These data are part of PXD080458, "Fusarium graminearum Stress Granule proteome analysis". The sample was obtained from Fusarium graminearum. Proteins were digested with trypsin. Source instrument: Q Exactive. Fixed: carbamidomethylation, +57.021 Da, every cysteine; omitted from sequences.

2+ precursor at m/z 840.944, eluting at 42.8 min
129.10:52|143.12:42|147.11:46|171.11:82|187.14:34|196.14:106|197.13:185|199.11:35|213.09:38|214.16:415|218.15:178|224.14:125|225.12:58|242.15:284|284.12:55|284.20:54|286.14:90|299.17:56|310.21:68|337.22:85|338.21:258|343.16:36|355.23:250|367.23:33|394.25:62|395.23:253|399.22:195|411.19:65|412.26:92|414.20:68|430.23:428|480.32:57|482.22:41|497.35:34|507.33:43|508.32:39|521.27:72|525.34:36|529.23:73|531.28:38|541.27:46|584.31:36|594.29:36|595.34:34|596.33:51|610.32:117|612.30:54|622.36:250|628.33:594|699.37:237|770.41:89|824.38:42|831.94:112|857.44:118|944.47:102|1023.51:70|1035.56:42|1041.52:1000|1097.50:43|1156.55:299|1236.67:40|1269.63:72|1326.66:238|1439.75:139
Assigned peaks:
147.11 y1
218.15 y2
430.23 y4
531.28 y5
628.33 y6
699.37 y7
770.41 y8
857.44 y9
944.47 y10
1041.52 y11
521.27 y11++
1156.55 y12
1269.63 y13
1326.66 y14
1439.75 y15
242.15 b2
355.23 b3
525.34 b5
129.10 y1-H2O
610.32 y6-H2O
1023.51 y11-H2O
224.14 b2-H2O
225.12 b2-NH3
337.22 b3-H2O
338.21 b3-NH3
394.25 b4-H2O
395.23 b4-NH3
507.33 b5-H2O
508.32 b5-NH3
622.36 b6-H2O
1035.56 b11-H2O
214.16 a2
497.35 a5
831.94 precursor-H2O++
143.12 LG-CO internal
171.11 LG internal
199.11 PT internal
213.09 DP internal
284.12 PDA internal
284.20 LLG internal
286.14 GLD internal
343.16 PSSA internal
399.22 LGLD internal
411.19 PTPD internal
414.20 PSSAA internal
482.22 PTPDA internal
First choice: QLLGLDPSSAAPTPDAK - 0.99
Modified residues: none | Chemical formula: C73H121N19O26 | Observed mass: 1679.873 Da